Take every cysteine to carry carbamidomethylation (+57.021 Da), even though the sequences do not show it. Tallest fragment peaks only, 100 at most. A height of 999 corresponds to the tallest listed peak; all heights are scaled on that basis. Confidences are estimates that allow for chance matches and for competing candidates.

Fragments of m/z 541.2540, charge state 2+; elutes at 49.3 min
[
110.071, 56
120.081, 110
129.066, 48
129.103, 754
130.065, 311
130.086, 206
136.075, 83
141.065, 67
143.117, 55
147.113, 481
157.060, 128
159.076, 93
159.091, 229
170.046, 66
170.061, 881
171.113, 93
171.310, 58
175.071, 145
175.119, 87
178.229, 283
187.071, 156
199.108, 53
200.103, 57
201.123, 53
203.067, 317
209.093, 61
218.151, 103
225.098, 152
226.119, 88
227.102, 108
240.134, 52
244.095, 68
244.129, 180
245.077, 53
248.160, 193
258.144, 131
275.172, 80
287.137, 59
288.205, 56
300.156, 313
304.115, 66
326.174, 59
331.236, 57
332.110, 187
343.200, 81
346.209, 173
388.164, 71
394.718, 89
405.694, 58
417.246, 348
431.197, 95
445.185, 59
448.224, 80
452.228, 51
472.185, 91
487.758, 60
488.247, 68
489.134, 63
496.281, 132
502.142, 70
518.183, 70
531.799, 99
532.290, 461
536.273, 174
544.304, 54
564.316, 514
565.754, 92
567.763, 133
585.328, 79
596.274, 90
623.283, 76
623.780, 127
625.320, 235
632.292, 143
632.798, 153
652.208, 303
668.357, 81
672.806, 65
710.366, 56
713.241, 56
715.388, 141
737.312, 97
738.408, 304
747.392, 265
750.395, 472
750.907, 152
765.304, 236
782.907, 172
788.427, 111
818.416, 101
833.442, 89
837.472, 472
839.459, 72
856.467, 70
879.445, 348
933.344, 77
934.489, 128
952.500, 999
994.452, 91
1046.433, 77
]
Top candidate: SDEWFAAQK, 99%
Elemental formula: C49H68N12O16 | Precursor mass error: +5.4 ppm | Explained intensity: 28% | Bond coverage: 7 of 8
Fragment matches:
147.113: y1
275.172: y2
346.209: y3
417.246: y4
564.316: y5
750.395: y6
879.445: y7
203.067: b2
332.110: b3
129.103: y1-H2O
130.086: y1-NH3
258.144: y2-NH3
175.071: a2
304.115: a3
120.081: Imm-F
159.091: Imm-W

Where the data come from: Protease for the digest: trypsin. The spectra come from Orbitrap Fusion Lumos, and fragmentation was by HCD.